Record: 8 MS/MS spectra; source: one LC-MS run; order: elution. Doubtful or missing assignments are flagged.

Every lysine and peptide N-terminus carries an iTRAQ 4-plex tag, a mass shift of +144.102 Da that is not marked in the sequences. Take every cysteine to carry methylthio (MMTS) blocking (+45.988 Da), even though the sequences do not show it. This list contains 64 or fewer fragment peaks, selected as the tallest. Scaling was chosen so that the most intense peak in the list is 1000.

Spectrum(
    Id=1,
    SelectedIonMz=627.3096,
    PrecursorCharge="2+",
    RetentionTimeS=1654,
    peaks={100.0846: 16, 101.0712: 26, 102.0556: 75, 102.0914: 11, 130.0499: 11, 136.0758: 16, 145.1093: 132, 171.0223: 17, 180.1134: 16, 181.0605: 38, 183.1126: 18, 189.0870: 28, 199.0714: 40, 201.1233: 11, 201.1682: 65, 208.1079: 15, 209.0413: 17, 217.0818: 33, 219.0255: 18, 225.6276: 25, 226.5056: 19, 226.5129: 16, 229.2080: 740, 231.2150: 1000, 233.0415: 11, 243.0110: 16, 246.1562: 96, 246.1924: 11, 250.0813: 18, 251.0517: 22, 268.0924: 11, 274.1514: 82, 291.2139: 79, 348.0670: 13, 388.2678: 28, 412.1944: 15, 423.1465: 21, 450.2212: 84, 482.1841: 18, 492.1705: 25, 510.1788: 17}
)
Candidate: ECSEVQPK
Conf.: 0.40
Fragment assignments:
- immonium Q, 101.0712
- immonium E, 102.0556
- tag ion, 145.1093
- a1+, 246.1562
- b1+, 274.1514
- y1+, 291.2139
- y2+, 388.2678
- b2+, 423.1465
- a3+, 482.1841
- b3-H2O+, 492.1705
- b3+, 510.1788

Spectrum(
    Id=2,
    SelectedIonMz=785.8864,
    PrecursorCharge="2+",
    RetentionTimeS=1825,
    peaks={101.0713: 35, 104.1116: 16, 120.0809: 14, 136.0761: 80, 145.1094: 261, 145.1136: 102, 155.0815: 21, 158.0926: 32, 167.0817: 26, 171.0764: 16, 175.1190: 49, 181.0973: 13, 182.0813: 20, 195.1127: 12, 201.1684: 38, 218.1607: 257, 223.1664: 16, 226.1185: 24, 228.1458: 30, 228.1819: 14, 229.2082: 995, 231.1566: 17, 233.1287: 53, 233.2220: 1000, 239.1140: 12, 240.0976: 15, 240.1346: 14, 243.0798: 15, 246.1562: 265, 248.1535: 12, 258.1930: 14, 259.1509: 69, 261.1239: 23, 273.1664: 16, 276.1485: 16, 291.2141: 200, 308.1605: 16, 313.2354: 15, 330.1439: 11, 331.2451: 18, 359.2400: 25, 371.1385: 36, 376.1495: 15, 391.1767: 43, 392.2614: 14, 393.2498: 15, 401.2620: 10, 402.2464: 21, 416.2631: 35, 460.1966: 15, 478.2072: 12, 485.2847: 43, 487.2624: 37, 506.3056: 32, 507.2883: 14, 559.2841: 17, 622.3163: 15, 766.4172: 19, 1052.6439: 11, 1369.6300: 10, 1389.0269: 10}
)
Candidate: MDSTEPPYSQK
Conf.: 0.75
Fragment assignments:
- immonium Q, 101.0713
- immonium Y, 136.0761
- tag ion, 145.1094
- a1+, 248.1535
- b1+, 276.1485
- y1+, 291.2141
- b2+, 391.1767
- y2-H2O+, 401.2620
- y2-NH3+, 402.2464
- b3-H2O+, 460.1966
- b3+, 478.2072
- y3+, 506.3056
- y5+, 766.4172

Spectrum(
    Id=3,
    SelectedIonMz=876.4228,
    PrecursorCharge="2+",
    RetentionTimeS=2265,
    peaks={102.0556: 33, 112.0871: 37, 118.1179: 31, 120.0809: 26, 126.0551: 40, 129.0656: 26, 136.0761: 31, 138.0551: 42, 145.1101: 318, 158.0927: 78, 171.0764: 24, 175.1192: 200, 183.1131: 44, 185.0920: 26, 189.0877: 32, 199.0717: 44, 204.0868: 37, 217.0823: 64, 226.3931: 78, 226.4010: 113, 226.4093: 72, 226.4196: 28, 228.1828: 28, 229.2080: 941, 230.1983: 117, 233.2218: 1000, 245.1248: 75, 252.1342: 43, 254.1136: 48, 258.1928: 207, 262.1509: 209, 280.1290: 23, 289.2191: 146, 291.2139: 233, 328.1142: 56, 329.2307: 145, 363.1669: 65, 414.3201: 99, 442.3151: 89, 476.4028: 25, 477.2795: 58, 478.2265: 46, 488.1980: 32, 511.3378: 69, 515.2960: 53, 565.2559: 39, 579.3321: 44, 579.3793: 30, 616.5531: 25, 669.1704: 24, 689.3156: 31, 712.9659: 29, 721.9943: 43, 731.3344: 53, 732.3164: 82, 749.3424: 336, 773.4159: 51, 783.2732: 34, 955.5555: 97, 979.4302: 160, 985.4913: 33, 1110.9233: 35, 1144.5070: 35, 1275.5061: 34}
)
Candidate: LALSEDTEPSSSESR
Conf.: 0.99
Fragment assignments:
- immonium E, 102.0556
- immonium R-NH3, 112.0871
- tag ion, 145.1101
- y1-NH3+, 158.0927
- y1+, 175.1192
- a1+, 230.1983
- y2-NH3+, 245.1248
- b1+, 258.1928
- y2+, 262.1509
- b2+, 329.2307
- a3+, 414.3201
- b3+, 442.3151
- y4+, 478.2265
- int. PSSSE, 488.1980
- b4-H2O+, 511.3378
- y5+, 565.2559
- y7-H2O+, 731.3344
- y7-NH3+, 732.3164
- y7+, 749.3424
- b6+, 773.4159
- y9+, 979.4302
- b8-H2O+, 985.4913

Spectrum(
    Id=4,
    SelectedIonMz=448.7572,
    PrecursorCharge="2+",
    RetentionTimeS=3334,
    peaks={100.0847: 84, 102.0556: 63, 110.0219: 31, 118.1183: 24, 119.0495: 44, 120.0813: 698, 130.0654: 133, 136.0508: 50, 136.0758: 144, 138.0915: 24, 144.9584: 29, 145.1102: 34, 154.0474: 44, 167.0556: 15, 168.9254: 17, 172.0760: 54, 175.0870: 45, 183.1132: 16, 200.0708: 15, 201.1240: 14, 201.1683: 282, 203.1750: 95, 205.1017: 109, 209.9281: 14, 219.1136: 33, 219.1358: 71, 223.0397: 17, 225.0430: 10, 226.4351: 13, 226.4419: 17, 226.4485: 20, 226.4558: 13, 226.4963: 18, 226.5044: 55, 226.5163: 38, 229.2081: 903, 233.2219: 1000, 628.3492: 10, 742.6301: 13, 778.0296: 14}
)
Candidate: unassigned

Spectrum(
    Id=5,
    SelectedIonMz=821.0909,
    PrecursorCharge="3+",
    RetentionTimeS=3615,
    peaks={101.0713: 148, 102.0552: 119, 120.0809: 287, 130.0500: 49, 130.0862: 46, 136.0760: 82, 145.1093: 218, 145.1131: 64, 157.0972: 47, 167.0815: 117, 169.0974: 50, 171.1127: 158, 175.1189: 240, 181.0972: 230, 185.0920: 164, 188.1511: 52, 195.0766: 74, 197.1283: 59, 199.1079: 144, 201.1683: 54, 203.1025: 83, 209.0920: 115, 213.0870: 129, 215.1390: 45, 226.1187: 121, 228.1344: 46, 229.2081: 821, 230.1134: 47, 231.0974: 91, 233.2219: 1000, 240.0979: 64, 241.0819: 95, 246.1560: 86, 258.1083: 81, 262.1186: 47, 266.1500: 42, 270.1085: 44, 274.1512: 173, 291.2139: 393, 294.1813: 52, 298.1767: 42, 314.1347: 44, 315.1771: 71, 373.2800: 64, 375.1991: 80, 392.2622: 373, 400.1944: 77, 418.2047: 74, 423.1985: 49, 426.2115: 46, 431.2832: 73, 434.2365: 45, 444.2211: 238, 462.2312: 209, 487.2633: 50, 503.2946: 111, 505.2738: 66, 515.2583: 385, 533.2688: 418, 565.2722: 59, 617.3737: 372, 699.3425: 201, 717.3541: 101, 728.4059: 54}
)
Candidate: ETSAPSVQEPTLTETEPQTK
Conf.: 0.90
Fragment assignments:
- immonium Q, 101.0713
- immonium E, 102.0552
- tag ion, 145.1093
- a1+, 246.1560
- b1+, 274.1512
- y1+, 291.2139
- b2+, 375.1991
- y2+, 392.2622
- a3+, 434.2365
- b3-H2O+, 444.2211
- b3+, 462.2312
- y3-NH3+, 503.2946
- a4+, 505.2738
- b4-H2O+, 515.2583
- b4+, 533.2688
- y4+, 617.3737
- b6-H2O+, 699.3425
- b6+, 717.3541
- y5-H2O+, 728.4059

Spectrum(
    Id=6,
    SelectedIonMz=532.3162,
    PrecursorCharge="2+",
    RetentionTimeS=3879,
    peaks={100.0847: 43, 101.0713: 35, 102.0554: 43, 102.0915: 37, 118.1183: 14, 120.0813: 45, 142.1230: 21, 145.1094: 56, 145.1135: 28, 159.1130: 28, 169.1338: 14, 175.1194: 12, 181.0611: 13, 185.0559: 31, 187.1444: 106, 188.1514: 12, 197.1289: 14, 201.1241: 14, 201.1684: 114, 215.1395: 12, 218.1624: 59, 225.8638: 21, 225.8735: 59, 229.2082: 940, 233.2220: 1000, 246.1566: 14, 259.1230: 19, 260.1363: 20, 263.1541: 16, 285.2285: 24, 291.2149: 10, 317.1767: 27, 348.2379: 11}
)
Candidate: no confident match

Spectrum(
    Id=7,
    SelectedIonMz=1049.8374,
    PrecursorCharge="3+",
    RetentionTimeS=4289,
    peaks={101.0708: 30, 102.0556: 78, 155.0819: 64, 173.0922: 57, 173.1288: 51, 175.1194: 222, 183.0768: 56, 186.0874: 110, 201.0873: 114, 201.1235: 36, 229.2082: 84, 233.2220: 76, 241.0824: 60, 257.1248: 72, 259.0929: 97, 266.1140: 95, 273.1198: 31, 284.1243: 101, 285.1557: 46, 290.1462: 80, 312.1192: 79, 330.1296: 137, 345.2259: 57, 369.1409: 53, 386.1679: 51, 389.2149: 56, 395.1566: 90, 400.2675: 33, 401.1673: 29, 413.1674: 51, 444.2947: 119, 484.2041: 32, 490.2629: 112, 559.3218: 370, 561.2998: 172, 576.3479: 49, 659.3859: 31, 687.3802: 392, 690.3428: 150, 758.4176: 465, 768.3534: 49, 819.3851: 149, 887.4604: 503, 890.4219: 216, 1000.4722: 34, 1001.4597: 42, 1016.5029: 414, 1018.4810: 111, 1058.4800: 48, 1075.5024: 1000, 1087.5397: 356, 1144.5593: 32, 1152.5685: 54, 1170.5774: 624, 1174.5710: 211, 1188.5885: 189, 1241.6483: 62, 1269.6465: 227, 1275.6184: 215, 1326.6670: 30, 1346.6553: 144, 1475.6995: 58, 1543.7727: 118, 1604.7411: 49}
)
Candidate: VTVDQAEEPTVDQAEEAISS[Phospho]HAPDLK
Conf.: 0.40
Not ruled out: VTVDQAEEPTVDQAEEAIS[Phospho]SHAPDLK (confidence 0.35); VTVDQAEEPT[Phospho]VDQAEEAISSHAPDLK (confidence 0.15)
Fragment assignments for the leading candidate:
- immonium Q, 101.0708
- immonium E, 102.0556
- int. APD, 284.1243
- int. AEE-H2O, 312.1192
- int. AEE, 330.1296
- b2+, 345.2259
- int. AEEA, 401.1673
- b3+, 444.2947
- b4+, 559.3218
- a5+, 659.3859
- b5+, 687.3802
- b6+, 758.4176
- b7+, 887.4604
- b8+, 1016.5029
- y9-NH3+, 1174.5710

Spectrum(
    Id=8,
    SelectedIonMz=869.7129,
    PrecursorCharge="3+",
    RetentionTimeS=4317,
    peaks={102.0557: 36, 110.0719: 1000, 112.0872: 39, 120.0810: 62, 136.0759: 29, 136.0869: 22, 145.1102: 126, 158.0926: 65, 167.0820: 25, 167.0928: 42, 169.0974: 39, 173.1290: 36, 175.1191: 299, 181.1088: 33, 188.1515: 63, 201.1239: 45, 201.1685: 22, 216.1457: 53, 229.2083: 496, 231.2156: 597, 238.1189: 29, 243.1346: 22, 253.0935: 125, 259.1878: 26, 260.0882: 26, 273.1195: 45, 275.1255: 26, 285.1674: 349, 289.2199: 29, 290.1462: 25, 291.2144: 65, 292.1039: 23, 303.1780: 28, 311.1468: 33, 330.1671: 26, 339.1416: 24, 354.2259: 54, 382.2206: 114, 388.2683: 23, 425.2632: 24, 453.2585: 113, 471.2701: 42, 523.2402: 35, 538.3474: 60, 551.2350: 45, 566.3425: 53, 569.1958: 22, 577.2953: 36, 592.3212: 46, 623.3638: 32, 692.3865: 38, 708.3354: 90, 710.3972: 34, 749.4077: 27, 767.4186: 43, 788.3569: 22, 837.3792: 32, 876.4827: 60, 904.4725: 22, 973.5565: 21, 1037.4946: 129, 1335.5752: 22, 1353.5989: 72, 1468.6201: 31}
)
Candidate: AS[Phospho]PALGSGHHDGSGDSLEMSSLDR
Conf.: 0.99
Fragment assignments:
- immonium E, 102.0557
- immonium H, 110.0719
- immonium R-NH3, 112.0872
- tag ion, 145.1102
- y1-NH3+, 158.0926
- int. PA, 169.0974
- int. SL-CO, 173.1290
- y1+, 175.1191
- a1+, 188.1515
- int. SL, 201.1239
- b1+, 216.1457
- int. LE, 243.1346
- int. HD, 253.0935
- int. DGS, 260.0882
- y2-NH3+, 273.1195
- int. HH, 275.1255
- b2-H3PO4+, 285.1674
- y2+, 290.1462
- int. SLE, 330.1671
- int. GSGH, 339.1416
- b3-H3PO4+, 382.2206
- b4-H3PO4+, 453.2585
- a4+, 523.2402
- b4+, 551.2350
- b5-H3PO4+, 566.3425
- y5+, 577.2953
- b6-H3PO4+, 623.3638
- y6+, 708.3354
- b7-H3PO4+, 710.3972
- b8-H3PO4+, 767.4186
- y7+, 837.3792
- b9-H3PO4+, 904.4725
- y9+, 1037.4946
- y13-H2O+, 1335.5752
- y13+, 1353.5989
- y14+, 1468.6201

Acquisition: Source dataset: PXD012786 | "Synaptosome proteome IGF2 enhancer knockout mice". The sample was prepared from Mus musculus. An enhancer in the IGF2 locus found hypomethylated in neurons of people with major psychosis was deleted in mice to test its role in dopamine function. Striatal synaptosomes from wild-type and Igf2 enhancer knockout mice (two pools of three mice per genotype) were compared by iTRAQ 4-plex quantitative proteomics. Striatal synaptosomes isolated by sucrose gradient, run briefly into SDS-PAGE, in-gel trypsin digestion, iTRAQ 4-plex labelling, high-pH reverse-phase fractionation (8 fractions), nano-LC-MS/MS on Q Exactive HF-X, data-dependent acquisition. Sample conditions: strain: 129S1 background; material: striatal synaptosomes; itraq channels: wild type and Igf2 enhancer knockout striatum pools. Digested with trypsin.